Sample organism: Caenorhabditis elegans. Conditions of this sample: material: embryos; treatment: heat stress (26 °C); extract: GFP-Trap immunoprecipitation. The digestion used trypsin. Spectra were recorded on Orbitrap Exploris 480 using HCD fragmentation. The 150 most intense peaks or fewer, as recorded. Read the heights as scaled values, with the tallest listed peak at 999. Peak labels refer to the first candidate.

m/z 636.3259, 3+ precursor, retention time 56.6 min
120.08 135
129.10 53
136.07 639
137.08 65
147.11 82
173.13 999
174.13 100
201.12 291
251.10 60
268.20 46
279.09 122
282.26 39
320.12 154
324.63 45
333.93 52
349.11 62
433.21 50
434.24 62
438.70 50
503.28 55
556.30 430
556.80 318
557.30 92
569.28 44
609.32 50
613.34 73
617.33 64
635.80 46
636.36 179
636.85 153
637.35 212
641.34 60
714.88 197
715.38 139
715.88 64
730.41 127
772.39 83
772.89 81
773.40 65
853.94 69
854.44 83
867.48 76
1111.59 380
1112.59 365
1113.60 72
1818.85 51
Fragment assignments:
m/z 173.13: a2
m/z 136.07: immonium Y
m/z 556.30: y10^2+
m/z 1111.59: y10
m/z 1112.59: y10 13C
m/z 556.80: y10^2+ 13C
m/z 201.12: b2
m/z 714.88: y13^2+
m/z 320.12: DFG internal
m/z 715.38: y13^2+ 13C
m/z 120.08: immonium F
m/z 730.41: y7
m/z 279.09: YD internal
m/z 174.13: a2 13C
m/z 557.30: y10^2+ 13C2
m/z 772.39: y14^2+
m/z 854.44: y15^2+ 13C
m/z 147.11: y1
m/z 772.89: y14^2+ 13C
m/z 867.48: y8
m/z 853.94: y15^2+
m/z 137.08: immonium Y 13C
m/z 617.33: y6
m/z 715.88: y13^2+ 13C2
m/z 434.24: y8^2+
m/z 251.10: YD-CO internal
m/z 641.34: y12^2+
m/z 503.28: y5
m/z 129.10: y1-H2O
m/z 609.32: PFHIN internal
Assignment: SLYDFGLPFHINPSTAK - very high
Modified residues: none | Calculated mass: 1905.9625 Da | Cleavages seen: 10 of 16 | Protein: PIH1 N-terminal domain-containing protein (CELE_F32D8.4, Q19965)